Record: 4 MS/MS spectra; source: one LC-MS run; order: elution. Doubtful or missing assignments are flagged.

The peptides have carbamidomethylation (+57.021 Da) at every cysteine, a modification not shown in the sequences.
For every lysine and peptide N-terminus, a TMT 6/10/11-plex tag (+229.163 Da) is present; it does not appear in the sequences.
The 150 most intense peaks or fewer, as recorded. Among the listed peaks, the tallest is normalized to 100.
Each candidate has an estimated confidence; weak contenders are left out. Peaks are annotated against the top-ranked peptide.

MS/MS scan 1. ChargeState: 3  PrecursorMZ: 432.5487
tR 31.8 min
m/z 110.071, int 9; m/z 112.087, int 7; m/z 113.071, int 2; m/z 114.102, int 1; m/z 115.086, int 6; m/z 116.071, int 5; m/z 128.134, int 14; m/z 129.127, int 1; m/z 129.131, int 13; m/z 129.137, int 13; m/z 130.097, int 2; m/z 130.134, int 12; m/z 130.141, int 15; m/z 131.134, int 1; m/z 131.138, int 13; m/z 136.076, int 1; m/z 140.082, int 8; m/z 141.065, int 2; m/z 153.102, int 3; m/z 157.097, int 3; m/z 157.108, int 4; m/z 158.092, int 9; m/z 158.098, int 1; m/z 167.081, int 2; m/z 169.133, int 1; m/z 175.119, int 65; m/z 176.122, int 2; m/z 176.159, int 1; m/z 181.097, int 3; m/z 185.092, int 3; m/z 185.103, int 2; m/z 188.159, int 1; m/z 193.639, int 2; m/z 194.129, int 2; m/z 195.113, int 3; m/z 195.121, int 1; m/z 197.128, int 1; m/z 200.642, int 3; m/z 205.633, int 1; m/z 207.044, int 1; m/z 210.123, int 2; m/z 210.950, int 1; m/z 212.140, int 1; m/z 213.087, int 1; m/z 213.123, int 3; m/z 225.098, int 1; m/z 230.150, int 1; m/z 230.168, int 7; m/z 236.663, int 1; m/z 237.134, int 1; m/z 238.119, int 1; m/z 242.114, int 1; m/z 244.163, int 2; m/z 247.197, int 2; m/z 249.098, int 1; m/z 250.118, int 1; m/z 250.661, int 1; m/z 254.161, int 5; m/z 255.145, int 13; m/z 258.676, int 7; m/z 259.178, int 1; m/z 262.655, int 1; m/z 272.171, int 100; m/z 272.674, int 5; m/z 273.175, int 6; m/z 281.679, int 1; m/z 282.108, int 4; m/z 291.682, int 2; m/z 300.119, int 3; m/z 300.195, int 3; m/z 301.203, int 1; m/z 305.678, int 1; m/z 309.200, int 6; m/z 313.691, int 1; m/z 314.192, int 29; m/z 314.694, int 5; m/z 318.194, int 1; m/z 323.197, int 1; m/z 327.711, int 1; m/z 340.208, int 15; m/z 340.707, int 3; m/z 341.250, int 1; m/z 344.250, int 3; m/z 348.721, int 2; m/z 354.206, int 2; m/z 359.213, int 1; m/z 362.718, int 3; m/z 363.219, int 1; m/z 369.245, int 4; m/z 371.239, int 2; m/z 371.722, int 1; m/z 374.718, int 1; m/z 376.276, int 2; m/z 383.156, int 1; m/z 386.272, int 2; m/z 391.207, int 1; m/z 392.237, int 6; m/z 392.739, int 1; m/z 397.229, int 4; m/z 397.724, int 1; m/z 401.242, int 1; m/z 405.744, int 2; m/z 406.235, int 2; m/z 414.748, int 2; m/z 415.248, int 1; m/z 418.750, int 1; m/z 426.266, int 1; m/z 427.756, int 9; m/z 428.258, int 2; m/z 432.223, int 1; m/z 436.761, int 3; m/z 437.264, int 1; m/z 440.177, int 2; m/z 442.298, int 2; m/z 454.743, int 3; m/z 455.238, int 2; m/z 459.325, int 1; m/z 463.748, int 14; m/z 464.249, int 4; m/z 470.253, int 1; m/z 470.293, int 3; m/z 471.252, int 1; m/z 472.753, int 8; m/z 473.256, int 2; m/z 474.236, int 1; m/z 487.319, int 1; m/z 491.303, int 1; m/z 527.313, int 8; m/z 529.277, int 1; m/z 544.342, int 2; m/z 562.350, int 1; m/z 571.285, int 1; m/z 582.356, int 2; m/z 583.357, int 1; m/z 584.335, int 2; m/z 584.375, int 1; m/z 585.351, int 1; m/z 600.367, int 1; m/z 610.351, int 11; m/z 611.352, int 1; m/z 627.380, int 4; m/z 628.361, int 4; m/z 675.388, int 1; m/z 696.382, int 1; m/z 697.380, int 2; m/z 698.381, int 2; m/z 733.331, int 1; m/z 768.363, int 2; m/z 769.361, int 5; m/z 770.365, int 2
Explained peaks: 175.119 y1 +R, 272.171 y2 +P, 571.285 y5 +PSD, 386.272 b1 +R, 193.639 b1(2+), 487.319 b2 +T, 244.163 b2(2+), 544.342 b3 +G, 157.108 y1-H2O, 158.092 y1-NH3, 254.161 y2-H2O, 255.145 y2-NH3, 470.293 b2-NH3, 527.313 b3-NH3, 627.380 b4-H3PO4, 314.192 b4-H3PO4(2+), 362.718 b5-H3PO4(2+), 406.235 b6-H3PO4(2+), 463.748 b7-H3PO4(2+), 459.325 a2, 157.097 int(PS-CO), 167.081 int(PS-H2O), 185.092 int(PS), 213.087 int(DP), 282.108 int(PSD-H2O), 300.119 int(PSD), 112.087 immonium R-NH3, 128.134 tag reporter, 129.127 tag reporter, 129.131 tag reporter, 129.137 tag reporter, 130.134 tag reporter, 130.141 tag reporter, 131.134 tag reporter, 131.138 tag reporter, 176.122 y1 iso1, 273.175 y2 iso1, 314.694 b4-H3PO4(2+) iso1, 363.219 b5-H3PO4(2+) iso1, 464.249 b7-H3PO4(2+) iso1
Call: RTGT(ph)PSDPR
ID confidence: likely
Next best: RTGTPS(ph)DPR [long shot]
Positional isomers that this scan does not fully resolve.

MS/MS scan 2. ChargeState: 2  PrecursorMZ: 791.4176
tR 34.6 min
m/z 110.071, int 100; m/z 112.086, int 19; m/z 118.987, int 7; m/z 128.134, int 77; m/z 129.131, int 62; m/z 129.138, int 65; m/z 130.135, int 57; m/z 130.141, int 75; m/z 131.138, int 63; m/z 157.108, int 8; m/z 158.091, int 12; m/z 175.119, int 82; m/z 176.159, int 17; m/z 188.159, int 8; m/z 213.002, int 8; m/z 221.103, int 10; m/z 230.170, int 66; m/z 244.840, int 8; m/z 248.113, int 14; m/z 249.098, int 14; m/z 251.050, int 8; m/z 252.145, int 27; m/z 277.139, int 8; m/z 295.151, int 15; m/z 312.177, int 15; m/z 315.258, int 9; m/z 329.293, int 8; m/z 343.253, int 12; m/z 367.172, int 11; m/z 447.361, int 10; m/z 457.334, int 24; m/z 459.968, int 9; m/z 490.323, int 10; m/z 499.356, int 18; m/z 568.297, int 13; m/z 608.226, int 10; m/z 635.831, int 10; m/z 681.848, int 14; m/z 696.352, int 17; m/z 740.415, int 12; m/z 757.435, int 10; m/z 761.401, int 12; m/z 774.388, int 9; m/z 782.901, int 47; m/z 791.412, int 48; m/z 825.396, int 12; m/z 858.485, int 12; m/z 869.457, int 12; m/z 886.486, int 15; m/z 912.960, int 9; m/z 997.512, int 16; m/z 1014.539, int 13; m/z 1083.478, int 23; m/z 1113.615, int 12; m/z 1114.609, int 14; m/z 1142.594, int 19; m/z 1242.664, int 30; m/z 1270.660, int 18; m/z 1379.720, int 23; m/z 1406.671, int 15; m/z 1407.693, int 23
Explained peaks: 175.119 y1 +R, 312.177 y2 +H, 568.297 y4 +QQ, 696.352 y5 +Q, 825.396 y6 +E, 1083.478 y8 +EE, 343.253 b1 +L, 499.356 b2 +R, 757.435 b4 +EE, 886.486 b5 +E, 1014.539 b6 +Q, 1142.594 b7 +Q, 1270.660 b8 +Q, 635.831 b8(2+), 1407.693 b9 +H, 157.108 y1-H2O, 158.091 y1-NH3, 295.151 y2-NH3, 740.415 b4-NH3, 869.457 b5-NH3, 997.512 b6-NH3, 315.258 a1, 858.485 a5, 1114.609 a7, 1242.664 a8, 1379.720 a9, 782.901 precursor-NH3(2+), 791.412 precursor(2+), 110.071 immonium H, 112.086 immonium R-NH3, 230.170 cleaved tag, 128.134 tag reporter, 129.131 tag reporter, 129.138 tag reporter, 130.135 tag reporter, 130.141 tag reporter, 131.138 tag reporter
Call: LREEEQQQHR
ID confidence: near certain
Modifications: only the fixed ones; Theoretical neutral mass: 1580.8222 Da; Stretches of unproven order: none

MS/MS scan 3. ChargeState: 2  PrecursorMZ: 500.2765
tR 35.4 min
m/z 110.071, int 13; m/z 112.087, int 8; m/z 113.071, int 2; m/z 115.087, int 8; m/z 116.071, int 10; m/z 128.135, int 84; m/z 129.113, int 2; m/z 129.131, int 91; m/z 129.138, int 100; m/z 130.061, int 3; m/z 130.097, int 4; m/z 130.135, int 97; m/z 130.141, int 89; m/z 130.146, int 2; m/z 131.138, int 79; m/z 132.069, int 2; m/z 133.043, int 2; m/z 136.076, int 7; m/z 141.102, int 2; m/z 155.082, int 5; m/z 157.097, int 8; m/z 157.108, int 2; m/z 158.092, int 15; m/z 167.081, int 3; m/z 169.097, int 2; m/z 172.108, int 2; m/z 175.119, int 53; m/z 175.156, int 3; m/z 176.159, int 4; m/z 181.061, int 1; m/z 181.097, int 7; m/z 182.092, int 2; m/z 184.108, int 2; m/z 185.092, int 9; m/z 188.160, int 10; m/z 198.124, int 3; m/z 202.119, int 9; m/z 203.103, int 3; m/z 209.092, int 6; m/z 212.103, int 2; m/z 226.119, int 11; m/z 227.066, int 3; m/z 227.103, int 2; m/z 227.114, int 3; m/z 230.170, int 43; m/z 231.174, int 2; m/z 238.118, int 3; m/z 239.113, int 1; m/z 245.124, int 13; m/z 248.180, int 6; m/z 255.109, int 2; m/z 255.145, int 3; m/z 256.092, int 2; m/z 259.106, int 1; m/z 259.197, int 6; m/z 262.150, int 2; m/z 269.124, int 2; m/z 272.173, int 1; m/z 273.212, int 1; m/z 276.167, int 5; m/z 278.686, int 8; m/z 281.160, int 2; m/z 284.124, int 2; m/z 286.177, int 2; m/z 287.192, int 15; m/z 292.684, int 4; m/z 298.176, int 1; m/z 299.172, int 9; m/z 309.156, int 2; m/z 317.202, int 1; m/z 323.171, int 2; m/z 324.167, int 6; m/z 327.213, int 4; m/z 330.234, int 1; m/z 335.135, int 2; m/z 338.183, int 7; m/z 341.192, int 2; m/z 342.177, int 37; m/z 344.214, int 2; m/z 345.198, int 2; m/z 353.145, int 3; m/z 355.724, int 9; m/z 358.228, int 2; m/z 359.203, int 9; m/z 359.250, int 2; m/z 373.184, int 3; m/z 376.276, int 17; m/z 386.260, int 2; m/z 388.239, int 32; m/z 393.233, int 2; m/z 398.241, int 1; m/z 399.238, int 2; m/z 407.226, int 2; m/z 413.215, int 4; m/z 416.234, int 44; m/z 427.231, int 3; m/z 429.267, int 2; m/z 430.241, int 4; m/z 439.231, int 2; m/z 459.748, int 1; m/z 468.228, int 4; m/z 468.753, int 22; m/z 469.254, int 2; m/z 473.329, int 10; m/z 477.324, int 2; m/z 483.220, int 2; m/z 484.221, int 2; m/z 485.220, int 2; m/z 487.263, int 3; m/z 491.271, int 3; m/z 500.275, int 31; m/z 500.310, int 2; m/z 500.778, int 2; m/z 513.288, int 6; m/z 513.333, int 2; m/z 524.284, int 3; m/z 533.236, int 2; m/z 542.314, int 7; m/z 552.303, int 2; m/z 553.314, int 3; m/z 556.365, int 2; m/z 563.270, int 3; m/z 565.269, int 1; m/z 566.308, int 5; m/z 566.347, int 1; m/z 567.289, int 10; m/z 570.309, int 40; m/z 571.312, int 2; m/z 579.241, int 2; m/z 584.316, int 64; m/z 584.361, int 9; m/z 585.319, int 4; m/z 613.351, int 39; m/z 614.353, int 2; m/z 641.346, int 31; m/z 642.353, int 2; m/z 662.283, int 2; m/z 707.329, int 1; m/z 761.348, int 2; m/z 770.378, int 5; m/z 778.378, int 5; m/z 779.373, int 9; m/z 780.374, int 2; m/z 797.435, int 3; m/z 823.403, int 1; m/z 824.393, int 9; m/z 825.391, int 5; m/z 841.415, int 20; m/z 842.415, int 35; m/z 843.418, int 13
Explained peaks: 175.119 y1 +R, 262.150 y2 +S, 359.203 y3 +P, 430.241 y4 +A, 487.263 y5 +G, 584.316 y6 +P, 287.192 b1 +G, 416.234 b2 +E, 513.288 b3 +P, 570.309 b4 +G, 641.346 b5 +A, 157.108 y1-H2O, 158.092 y1-NH3, 245.124 y2-NH3, 341.192 y3-H2O, 342.177 y3-NH3, 413.215 y4-NH3, 566.308 y6-H2O, 567.289 y6-NH3, 552.303 b4-H2O, 259.197 a1, 388.239 a2, 542.314 a4, 613.351 a5, 491.271 precursor-H2O(2+), 500.275 precursor(2+), 141.102 int(AP-CO), 155.082 int(PG), 157.097 int(PS-CO), 167.081 int(PS-H2O), 169.097 int(AP), 185.092 int(PS), 209.092 int(EP-H2O), 226.119 int(PGA), 227.103 int(EP), 284.124 int(EPG), 323.171 int(PGAP), 112.087 immonium R-NH3, 129.113 immonium R, 230.170 cleaved tag, 128.135 tag reporter, 129.131 tag reporter, 129.138 tag reporter, 130.135 tag reporter, 130.141 tag reporter, 130.146 tag reporter, 131.138 tag reporter, 231.174 cleaved tag iso1, 500.778 precursor(2+) iso1, 571.312 b4 iso1, 585.319 y6 iso1, 614.353 a5 iso1, 642.353 b5 iso1
Call: GEPGAPSR
ID confidence: near certain
Modifications: only the fixed ones; Theoretical neutral mass: 998.5348 Da; Stretches of unproven order: none

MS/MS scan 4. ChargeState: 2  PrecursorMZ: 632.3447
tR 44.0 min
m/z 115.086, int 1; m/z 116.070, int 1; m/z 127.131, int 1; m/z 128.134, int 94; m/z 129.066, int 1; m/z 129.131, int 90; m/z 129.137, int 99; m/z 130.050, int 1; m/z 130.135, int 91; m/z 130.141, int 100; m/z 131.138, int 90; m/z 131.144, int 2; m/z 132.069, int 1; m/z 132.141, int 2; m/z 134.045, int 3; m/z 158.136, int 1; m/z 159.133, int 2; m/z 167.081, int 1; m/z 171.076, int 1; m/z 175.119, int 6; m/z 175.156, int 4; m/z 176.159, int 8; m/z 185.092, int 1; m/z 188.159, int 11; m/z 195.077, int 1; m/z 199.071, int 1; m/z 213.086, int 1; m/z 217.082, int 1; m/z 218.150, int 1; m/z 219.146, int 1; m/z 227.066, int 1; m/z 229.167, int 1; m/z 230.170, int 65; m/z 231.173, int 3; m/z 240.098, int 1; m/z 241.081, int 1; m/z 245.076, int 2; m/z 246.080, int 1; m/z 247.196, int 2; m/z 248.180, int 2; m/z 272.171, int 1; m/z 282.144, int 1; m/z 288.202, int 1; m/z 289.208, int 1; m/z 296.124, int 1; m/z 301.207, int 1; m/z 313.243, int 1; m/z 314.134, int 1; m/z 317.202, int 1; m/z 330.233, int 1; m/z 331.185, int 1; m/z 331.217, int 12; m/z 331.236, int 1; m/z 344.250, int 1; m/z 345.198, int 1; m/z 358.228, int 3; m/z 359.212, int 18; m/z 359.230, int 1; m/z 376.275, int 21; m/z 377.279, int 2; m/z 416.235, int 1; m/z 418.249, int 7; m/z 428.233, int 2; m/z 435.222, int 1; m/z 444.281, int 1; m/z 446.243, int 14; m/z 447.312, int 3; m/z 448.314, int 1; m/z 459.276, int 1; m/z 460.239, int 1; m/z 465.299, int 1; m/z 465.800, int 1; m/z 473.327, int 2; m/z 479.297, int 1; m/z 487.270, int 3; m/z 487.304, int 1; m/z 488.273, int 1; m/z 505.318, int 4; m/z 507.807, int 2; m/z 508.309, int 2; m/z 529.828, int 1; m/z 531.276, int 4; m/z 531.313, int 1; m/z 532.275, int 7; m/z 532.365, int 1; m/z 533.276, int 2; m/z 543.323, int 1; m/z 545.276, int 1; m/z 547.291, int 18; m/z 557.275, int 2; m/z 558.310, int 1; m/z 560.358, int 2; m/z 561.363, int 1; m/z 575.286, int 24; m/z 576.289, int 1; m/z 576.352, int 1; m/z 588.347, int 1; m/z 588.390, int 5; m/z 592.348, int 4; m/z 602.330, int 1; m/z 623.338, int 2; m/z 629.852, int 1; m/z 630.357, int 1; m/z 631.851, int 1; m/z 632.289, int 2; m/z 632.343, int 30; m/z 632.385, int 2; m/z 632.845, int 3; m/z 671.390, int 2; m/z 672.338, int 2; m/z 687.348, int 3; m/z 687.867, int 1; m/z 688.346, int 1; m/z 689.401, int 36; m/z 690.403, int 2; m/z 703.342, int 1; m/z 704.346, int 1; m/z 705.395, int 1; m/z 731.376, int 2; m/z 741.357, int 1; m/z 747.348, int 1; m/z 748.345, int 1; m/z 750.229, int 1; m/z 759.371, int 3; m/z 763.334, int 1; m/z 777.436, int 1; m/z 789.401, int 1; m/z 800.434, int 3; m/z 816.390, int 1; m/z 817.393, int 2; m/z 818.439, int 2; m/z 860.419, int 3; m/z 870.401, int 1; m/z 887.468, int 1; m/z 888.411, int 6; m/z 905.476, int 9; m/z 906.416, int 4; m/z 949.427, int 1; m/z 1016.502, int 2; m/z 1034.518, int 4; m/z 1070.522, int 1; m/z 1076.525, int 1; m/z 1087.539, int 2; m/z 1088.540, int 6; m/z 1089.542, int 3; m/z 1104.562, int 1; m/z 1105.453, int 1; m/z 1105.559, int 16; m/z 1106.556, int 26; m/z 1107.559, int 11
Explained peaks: 376.275 y1 +K, 505.318 y2 +E, 592.348 y3 +S, 689.401 y4 +P, 818.439 y5 +E, 905.476 y6 +S, 359.212 b1 +E, 446.243 b2 +S, 575.286 b3 +E, 672.338 b4 +P, 759.371 b5 +S, 888.411 b6 +E, 487.304 y2-H2O, 671.390 y4-H2O, 800.434 y5-H2O, 887.468 y6-H2O, 428.233 b2-H2O, 557.275 b3-H2O, 741.357 b5-H2O, 870.401 b6-H2O, 331.217 a1, 418.249 a2, 547.291 a3, 731.376 a5, 860.419 a6, 623.338 precursor-H2O(2+), 632.343 precursor(2+), 167.081 int(PS-H2O), 185.092 int(PS), 199.071 int(SE-H2O), 217.082 int(SE), 296.124 int(SEP-H2O), 314.134 int(SEP), 230.170 cleaved tag, 127.131 tag reporter, 128.134 tag reporter, 129.131 tag reporter, 129.137 tag reporter, 130.135 tag reporter, 130.141 tag reporter, 131.138 tag reporter, 131.144 tag reporter, 132.141 tag reporter iso1, 231.173 cleaved tag iso1, 377.279 y1 iso1, 576.289 b3 iso1, 632.845 precursor(2+) iso1, 690.403 y4 iso1
Call: ESEPSEK
ID confidence: near certain
Modifications: only the fixed ones; Theoretical neutral mass: 1262.6760 Da; Stretches of unproven order: none

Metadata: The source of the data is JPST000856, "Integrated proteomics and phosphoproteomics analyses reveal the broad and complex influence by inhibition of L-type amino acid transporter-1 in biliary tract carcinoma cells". Sample origin: Homo sapiens. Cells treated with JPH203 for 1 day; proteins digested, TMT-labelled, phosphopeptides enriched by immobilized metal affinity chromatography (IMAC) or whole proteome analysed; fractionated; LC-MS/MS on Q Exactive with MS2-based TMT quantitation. Conditions of this sample: strain: KKU-213; material: biliary tract cancer cells; extract: whole proteome. The digestion used trypsin. Source instrument: Q Exactive.